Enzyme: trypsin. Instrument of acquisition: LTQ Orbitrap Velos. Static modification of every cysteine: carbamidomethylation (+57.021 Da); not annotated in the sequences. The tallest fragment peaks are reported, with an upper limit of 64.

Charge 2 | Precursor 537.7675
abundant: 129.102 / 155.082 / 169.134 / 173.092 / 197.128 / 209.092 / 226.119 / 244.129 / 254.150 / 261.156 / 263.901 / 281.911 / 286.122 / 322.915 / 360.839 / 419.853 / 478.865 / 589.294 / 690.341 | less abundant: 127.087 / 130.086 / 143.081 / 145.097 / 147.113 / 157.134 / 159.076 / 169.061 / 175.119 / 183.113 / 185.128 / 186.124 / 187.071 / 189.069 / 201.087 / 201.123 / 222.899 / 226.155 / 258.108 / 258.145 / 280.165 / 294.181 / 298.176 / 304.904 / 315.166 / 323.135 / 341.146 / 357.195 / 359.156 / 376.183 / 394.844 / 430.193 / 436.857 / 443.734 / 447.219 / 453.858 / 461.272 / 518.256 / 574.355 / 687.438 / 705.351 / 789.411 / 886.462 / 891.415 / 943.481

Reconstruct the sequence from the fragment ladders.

The precursor, m/z 537.7675 with charge state 2+, has neutral mass 1073.520 Da.

y series (read from the C-terminus; start 19.018, water plus a proton):
y1 147.113: +128.095 = K
y2 261.156: +114.043 = N
y3 376.183: +115.027 = D
y4 447.219: +71.036 = A
y5 518.256: +71.037 = A
y6 589.294: +71.038 = A
y7 690.341: +101.047 = T
y8 789.411: +99.070 = V
y9 886.462: +97.051 = P
y10 943.481: +57.019 = G
MH+ minus the last y ion: 131.05 = M

The b series is read from the N-terminus and starts from a proton (1.007):
b2 189.069: +188.062 = a gap that fits G + M, or S + T (order open)
b3 286.122: +97.053 = P

We match the spectrum to MGPVTAAADNK, calculated mass 1073.518 Da.

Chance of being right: 0.99
Fragment annotation:
147.113,y1+ +K
261.156,y2+ +N
376.183,y3+ +D
447.219,y4+ +A
518.256,y5+ +A
589.294,y6+ +A
690.341,y7+ +T
789.411,y8+ +V
886.462,y9+ +P
443.734,y9++
943.481,y10+ +G
189.069,b2+ +MG
286.122,b3+ +P
129.102,y1-H2O+
130.086,y1-NH3+
244.129,y2-NH3+
359.156,y3-NH3+
430.193,y4-NH3+
254.150,internal GPV
258.108,internal AAD
280.165,internal PVT-H2O
298.176,internal PVT
315.166,internal TAAA